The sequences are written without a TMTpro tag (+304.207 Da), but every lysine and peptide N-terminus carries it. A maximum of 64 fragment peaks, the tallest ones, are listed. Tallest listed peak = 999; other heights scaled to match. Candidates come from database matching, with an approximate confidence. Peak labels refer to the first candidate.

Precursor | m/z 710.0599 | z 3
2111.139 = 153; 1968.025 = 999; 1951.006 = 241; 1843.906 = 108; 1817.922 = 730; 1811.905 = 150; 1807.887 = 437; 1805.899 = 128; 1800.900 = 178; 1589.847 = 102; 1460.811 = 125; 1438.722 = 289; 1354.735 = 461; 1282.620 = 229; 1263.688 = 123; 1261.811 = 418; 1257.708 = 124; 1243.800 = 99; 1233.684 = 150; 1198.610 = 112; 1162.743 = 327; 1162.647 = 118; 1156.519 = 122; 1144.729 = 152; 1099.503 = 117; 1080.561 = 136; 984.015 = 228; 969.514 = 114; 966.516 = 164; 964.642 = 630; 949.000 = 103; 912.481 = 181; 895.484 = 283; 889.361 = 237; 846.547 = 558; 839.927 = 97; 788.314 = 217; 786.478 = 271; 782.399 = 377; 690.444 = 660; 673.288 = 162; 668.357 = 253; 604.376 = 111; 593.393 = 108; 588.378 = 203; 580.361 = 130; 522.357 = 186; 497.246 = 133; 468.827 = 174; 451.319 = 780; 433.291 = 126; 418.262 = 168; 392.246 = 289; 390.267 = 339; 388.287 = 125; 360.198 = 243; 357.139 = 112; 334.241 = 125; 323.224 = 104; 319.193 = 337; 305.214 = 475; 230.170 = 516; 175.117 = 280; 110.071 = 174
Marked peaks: y1 at 451.32, y2 at 522.36, y3 at 593.39, y4 at 690.44, y5 at 846.55, y8 at 1162.65, y9 at 1233.68, y11 at 1460.81, y12 at 1589.85, b1 at 392.25, b3 at 668.36, b4 at 782.40, b5 at 895.48, b6 at 966.52, b7 at 1080.56, b9 at 1282.62, b10 at 1438.72, intact tag at 305.21
Peptide call: SFENLANSDRPAAK
Confidence: 99%
Other contenders: -
Formula: C80[13C]14H152N22[15N]4O29 | Cleavages seen: 12 of 13 | Protein: PDZ domain-containing protein 2 (Pdzd2, E9Q1M1) | Organism: Mus musculus | Neutral mass: 2127.158 Da

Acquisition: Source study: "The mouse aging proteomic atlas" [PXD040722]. Organism(s): Mus musculus. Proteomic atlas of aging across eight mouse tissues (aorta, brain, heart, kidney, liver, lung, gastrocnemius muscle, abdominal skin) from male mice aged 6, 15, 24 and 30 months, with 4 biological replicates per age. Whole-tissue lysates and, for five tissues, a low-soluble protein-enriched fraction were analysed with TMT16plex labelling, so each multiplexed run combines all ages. Sample conditions: strain: C57BL/6J; genotype: wild type; mixed in run: ages 6, 15, 24 and 30 months. Peptides were generated by digestion with trypsin. For these measurements the instrument was Orbitrap Fusion Lumos.